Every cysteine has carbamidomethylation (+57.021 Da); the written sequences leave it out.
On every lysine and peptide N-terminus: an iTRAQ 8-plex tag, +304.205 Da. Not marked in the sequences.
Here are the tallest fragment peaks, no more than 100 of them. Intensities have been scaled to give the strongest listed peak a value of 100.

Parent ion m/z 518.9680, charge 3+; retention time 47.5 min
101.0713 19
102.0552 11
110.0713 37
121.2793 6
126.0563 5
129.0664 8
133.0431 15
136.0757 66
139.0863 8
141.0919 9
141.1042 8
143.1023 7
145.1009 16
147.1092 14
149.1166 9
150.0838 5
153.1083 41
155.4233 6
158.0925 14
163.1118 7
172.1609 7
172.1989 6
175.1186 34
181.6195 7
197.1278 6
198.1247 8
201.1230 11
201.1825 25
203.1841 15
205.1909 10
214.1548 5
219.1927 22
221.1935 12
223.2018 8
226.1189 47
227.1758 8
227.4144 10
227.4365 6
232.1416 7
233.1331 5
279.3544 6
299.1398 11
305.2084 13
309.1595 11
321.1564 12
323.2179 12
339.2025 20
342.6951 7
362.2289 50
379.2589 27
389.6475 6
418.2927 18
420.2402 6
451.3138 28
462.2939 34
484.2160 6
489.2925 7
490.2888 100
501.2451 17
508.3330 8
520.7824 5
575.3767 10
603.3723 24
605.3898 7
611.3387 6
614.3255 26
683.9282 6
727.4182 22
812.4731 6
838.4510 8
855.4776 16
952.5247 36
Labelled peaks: y1 175.1186, y3 501.2451, y4 614.3255, y5 727.4182, y6 855.4776, y7 952.5247, b1 362.2289, b2 490.2888, b3 603.3723, y1-NH3 158.0925, y2-NH3 321.1564, y3-NH3 484.2160, y6-NH3 838.4510, a2 462.2939, a3 575.3767, int(PQ-CO) 198.1247, int(PQ) 226.1189, int(IL) 227.1758, int(QIP) 339.2025, immonium Q 101.0713, immonium Y 136.0757
Peptide call: GQIPQILYYR 0.99
Formula: C66[13C]7H115N18[15N]O18; Monoisotopic mass: 1553.8873 Da; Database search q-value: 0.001; Neutral mass: 1553.882 Da; Residues the ladder does not order: none

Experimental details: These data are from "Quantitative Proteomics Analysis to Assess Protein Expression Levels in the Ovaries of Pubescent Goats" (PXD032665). Organism: Capra hircus. Conditions of this sample: strain: Anhui white goat; material: ovary; itraq mix: prepubertal and pubertal ovaries. Cleaved with trypsin. Tandem mass spectra were obtained on Q Exactive HF.